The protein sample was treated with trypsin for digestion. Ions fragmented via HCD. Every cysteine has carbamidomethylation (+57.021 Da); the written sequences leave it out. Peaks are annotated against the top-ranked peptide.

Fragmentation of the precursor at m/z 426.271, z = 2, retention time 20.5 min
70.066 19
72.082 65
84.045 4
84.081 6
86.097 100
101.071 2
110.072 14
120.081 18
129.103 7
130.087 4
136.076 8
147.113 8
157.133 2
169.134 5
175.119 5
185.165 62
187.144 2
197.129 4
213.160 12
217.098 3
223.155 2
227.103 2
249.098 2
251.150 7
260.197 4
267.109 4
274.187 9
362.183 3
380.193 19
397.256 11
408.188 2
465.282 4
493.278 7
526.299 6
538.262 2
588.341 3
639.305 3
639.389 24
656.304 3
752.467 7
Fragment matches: {"y1 +K": 147.113, "y2 +L": 260.197, "y3 +H": 397.256, "y4 +E": 526.299, "y5 +L": 639.389, "y6 +I": 752.467, "b2 +VI": 213.160, "y1-H2O": 129.103, "y1-NH3": 130.087, "a2": 185.165, "internal-HL-CO": 223.155, "internal-EH-H2O": 249.098, "internal-HL": 251.150, "internal-EH": 267.109, "internal-LEH-H2O": 362.183, "internal-LEH": 380.193, "internal-ILEH": 493.278, "Imm-V": 72.082, "Imm-E-H2O": 84.045, "Imm-K-NH3": 84.081, "Imm-L/I": 86.097, "Imm-H": 110.072}
Ranked matches:
1. VILEHLK, secure
Modified residues: none
Formula: C40H70N10O10
Monoisotopic mass: 850.5276 Da
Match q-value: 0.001
Measured neutral mass: 850.527 Da
Residues whose order the peaks leave open: none